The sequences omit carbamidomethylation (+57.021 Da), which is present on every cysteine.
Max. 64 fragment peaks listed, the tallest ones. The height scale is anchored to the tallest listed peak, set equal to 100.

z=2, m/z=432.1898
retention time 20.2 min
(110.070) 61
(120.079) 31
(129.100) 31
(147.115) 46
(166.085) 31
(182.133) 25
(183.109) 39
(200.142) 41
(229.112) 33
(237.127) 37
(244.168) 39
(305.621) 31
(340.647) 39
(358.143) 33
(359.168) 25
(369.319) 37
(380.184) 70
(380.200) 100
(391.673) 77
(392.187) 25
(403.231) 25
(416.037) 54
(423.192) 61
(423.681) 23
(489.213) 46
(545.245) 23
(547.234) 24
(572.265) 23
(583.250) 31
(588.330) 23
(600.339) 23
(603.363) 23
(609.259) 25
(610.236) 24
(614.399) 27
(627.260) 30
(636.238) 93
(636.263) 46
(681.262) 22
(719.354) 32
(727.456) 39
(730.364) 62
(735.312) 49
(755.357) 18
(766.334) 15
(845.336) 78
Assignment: QVM[Oxidation]DHAF [99%]
Modifications: oxidation on M3; Cleavages seen: 5 of 6; Measured neutral mass: 862.365 Da; Cleavage: one end was not made by the enzyme; Stretches of unproven order: D4-H5
Fragment assignments: 166.085 (y1), 237.127 (y2), 489.213 (y4), 636.238 (y5), 735.312 (y6), 627.260 (b5), 358.143 (b3-NH3), 610.236 (b5-NH3), 305.621 (b5-NH3 2+), 681.262 (b6-NH3), 340.647 (b6-H2O 2+), 200.142 (a2), 423.192 (precursor-H2O 2+), 423.681 (precursor-NH3 2+), 110.070 (immonium H), 120.079 (immonium F)

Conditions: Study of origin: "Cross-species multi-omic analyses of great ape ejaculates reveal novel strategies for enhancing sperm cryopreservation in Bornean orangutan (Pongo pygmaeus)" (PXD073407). The study's record names Pan troglodytes and Pongo pygmaeus. The sample: material: seminal plasma. Proteins were cut into peptides with trypsin. Data were collected on Orbitrap Fusion.